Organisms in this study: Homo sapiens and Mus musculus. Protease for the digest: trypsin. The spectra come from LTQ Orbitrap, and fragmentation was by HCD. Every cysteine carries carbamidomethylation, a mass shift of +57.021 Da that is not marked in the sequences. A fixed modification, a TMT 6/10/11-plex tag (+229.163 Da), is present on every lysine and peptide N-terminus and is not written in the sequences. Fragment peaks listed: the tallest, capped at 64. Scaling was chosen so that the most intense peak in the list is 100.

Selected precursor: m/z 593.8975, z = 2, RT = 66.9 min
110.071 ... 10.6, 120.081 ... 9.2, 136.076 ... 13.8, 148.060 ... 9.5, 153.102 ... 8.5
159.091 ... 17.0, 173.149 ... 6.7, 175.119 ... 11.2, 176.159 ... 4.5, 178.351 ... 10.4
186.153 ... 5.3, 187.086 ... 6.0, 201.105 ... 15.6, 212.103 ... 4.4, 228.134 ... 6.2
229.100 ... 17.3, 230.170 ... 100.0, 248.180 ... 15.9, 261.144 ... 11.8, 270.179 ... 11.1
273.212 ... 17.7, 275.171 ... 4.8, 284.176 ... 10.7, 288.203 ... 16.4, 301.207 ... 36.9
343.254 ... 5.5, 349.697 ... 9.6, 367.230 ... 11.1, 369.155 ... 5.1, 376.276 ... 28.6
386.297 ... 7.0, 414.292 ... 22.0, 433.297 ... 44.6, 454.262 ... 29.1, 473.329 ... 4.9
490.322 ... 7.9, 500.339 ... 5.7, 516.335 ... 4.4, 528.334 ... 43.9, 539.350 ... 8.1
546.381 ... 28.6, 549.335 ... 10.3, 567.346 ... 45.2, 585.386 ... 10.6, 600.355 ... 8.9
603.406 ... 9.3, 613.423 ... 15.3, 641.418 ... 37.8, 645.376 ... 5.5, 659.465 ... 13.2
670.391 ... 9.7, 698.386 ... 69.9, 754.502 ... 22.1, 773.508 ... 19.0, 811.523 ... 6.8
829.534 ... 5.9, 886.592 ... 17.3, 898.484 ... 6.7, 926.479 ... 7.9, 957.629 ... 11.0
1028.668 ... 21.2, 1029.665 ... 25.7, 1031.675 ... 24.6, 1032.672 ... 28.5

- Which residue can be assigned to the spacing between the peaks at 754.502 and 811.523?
  gap=57.021; residue=glycine (G); residue mass=57.021

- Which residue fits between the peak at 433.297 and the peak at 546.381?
  Between the peaks lies a gap of 113.084, matching leucine or isoleucine (L/I), for which the residue mass is 113.084.

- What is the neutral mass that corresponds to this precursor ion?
  Using (m/z − 1.00728) × 2, the mass is 1185.780 Da.

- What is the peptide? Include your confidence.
  ALNLIGK (0.90) / ALNILGK (0.05)

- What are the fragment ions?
  m/z 376.276: y(1)+
m/z 433.297: y(2)+
m/z 546.381: y(3)+
m/z 659.465: y(4)+
m/z 773.508: y(5)+
m/z 886.592: y(6)+
m/z 301.207: b(1)+
m/z 414.292: b(2)+
m/z 528.334: b(3)+
m/z 641.418: b(4)+
m/z 754.502: b(5)+
m/z 811.523: b(6)+
m/z 273.212: a(1)+
m/z 386.297: a(2)+
m/z 500.339: a(3)+
m/z 613.423: a(4)+
m/z 585.386: prec-NH3++
m/z 230.170: cleaved tag